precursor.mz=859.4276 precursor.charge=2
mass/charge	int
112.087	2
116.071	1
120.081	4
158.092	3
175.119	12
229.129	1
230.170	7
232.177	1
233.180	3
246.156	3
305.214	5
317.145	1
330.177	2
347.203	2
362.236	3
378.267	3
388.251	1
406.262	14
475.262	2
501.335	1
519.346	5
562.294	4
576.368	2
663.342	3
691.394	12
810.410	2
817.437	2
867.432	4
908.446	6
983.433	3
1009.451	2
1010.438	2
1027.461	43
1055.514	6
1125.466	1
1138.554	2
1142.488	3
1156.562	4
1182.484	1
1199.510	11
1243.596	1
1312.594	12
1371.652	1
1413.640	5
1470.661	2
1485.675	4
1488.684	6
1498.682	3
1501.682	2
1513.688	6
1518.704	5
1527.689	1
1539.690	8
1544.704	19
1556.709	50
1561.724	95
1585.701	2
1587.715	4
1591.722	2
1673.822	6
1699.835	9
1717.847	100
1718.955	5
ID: (tmtpro)-TLGDC(cam)GFTSQTAR - 0.99
Elemental formula: C65[13C]7H117N19[15N]2O25S
Monoisotopic mass: 1716.8426 Da
Error: -1.1 ppm
Bond coverage: 12 of 12
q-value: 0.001
Protein match: Elongin-B (ELOB, A0A9F2NHE2)
Protein positions: 56-68
Identified fragments: 112.087 -> imm(R-NH3); 120.081 -> imm(F); 158.092 -> y1-NH3; 175.119 -> y1; 229.129 -> y2-NH3; 246.156 -> y2; 305.214 -> cleaved tag; 317.145 -> internal TSQ; 330.177 -> y3-NH3; 347.203 -> y3; 378.267 -> a1; 406.262 -> b1; 475.262 -> y4; 501.335 -> b2-H2O; 519.346 -> b2; 562.294 -> y5; 576.368 -> b3; 663.342 -> y6; 691.394 -> b4; 810.410 -> y7; 867.432 -> y8; 908.446 -> b6; 1009.451 -> y9-H2O; 1010.438 -> y9-NH3; 1027.461 -> y9; 1055.514 -> b7; 1125.466 -> y10-NH3; 1138.554 -> b8-H2O; 1142.488 -> y10; 1156.562 -> b8; 1182.484 -> y11-NH3; 1199.510 -> y11; 1243.596 -> b9; 1312.594 -> y12; 1371.652 -> b10; 1717.847 -> precursor

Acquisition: The sample was prepared from Python bivittatus. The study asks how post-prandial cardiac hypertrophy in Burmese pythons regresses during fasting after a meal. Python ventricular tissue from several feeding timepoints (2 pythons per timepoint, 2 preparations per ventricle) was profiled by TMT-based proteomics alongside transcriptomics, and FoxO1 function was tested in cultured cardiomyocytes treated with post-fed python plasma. Conditions of this sample: material: heart ventricle tissue; mixed: pooled feeding timepoints (TMT multiplex). Digested with trypsin. Acquisition was done on Q Exactive HF-X. Multiply charged fragments may be listed at their singly charged m/z, since the data were charge-deconvoluted.